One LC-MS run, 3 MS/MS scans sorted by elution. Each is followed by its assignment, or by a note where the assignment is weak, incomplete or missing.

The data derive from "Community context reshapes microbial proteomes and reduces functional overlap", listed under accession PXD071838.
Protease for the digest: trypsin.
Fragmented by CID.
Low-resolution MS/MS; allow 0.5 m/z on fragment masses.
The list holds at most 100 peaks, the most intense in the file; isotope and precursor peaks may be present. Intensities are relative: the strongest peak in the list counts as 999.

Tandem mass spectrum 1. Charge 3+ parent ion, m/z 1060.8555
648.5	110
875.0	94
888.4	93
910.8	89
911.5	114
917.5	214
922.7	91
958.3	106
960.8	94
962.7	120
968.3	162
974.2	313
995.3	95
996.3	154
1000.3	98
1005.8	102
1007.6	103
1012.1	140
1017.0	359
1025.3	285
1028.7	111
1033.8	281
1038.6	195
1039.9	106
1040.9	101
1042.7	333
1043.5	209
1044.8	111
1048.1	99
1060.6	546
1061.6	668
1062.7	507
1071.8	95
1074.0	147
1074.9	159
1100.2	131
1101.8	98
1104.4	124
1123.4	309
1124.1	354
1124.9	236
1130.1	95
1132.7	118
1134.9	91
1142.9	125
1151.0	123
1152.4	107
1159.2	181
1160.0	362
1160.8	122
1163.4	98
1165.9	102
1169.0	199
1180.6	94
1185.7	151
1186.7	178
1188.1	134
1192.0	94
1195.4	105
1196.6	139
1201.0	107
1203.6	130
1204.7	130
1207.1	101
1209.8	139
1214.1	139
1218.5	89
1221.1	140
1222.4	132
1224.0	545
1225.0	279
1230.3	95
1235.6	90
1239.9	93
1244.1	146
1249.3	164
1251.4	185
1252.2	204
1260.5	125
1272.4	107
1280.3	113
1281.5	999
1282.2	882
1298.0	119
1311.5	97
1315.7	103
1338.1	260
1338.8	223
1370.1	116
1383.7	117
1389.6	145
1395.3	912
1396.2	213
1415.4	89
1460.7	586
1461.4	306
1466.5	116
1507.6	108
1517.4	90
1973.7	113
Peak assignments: nothing assigned
Best match: none found

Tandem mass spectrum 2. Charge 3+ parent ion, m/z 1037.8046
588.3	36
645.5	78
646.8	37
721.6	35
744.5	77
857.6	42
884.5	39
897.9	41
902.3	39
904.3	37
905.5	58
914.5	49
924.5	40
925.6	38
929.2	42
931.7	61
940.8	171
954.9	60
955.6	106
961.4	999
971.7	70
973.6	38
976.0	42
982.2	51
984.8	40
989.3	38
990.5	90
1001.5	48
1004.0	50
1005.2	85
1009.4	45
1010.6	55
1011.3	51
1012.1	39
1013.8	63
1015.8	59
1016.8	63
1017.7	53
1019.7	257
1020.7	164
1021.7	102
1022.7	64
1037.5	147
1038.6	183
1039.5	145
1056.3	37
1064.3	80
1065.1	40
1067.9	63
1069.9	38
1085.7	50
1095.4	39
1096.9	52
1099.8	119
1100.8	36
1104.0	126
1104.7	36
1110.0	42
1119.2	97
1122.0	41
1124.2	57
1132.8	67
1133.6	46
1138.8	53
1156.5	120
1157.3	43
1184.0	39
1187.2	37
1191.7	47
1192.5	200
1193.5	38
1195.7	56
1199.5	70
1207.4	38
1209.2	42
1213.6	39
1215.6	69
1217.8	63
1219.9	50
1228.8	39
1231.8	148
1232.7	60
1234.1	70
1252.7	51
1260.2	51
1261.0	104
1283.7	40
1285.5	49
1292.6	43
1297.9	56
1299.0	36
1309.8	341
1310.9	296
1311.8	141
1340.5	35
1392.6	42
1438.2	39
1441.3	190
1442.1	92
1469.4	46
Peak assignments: y7 884.5 | y16²⁺ 990.5 | y18²⁺ 1104.0 | b8 905.5 | b11 1231.8 | b17-H2O²⁺ 1005.2 | y15²⁺ or b16-H2O²⁺ 940.8 | b11+i 1232.7
Best match: VADDLYEVQVVSWYDN[Deamidated]ENSYTSQMVR 0.30; VADDLYEVQVVSWYDNEN[Deamidated]SYTSQMVR 0.15; something else 0.55

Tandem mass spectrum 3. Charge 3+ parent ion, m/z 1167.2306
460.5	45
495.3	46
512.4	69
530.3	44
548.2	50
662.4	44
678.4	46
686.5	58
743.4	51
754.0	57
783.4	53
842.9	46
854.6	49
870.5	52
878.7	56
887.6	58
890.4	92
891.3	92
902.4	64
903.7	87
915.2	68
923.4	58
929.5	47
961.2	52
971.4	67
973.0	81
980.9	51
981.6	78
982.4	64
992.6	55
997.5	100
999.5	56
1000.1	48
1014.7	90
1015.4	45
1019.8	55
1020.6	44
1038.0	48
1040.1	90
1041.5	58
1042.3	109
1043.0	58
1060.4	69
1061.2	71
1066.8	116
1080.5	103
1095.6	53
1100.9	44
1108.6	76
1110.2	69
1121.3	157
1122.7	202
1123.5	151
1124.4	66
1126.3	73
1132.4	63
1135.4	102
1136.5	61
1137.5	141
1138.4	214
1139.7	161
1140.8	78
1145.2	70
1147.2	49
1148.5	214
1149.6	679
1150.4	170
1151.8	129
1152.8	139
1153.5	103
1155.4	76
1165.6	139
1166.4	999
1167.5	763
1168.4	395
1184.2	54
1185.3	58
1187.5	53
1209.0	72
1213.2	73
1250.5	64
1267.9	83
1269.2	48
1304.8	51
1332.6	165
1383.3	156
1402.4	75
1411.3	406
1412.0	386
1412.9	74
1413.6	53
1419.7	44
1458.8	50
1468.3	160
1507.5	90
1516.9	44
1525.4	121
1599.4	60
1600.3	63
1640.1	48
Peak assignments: y6 686.5 | y13 1507.5 | y20²⁺ 1137.5 | y23²⁺ 1332.6 | y24²⁺ 1383.3 | y25²⁺ 1411.3 | y26²⁺ 1468.3 | y27²⁺ 1525.4 | y30³⁺ 1138.4 | b6 678.4 | b18²⁺ 997.5 | b5-NH3 548.2 | b10 or y19²⁺ 1080.5 | y22²⁺ or b23-H2O²⁺ 1267.9
Best match: SSEFNLGTEDFILLLALESDIDEN[Deamidated]FHIDSSK 0.30; SSEFNLGTEDFILLLALESDIDENFHIDSSK via the M+1 peak 0.10; something else 0.60